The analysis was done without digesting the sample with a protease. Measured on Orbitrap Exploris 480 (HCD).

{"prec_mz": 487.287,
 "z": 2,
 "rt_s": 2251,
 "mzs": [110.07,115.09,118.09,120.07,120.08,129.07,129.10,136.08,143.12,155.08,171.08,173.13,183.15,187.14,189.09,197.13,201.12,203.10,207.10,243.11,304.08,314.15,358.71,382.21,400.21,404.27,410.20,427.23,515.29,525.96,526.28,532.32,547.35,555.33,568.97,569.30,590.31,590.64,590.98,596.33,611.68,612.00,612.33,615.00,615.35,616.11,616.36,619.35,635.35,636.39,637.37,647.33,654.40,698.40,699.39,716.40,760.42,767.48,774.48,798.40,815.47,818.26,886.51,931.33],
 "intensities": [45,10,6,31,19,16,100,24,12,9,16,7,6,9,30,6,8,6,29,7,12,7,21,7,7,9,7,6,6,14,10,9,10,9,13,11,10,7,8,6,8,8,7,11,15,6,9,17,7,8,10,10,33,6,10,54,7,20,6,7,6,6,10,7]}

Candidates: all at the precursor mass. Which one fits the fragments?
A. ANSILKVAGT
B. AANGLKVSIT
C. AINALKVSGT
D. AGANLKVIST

D

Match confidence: 99%
Matched peaks:
ion	m/z
y1	120.07
y2	207.10
y5	547.35
y7	774.48
b2	129.07
b4	314.15
b5	427.23
b6	555.33
b7	654.40
b8	767.48
y2-H2O	189.09
b5-NH3	410.20
b7-H2O	636.39
b7-NH3	637.37
int. GAN	243.11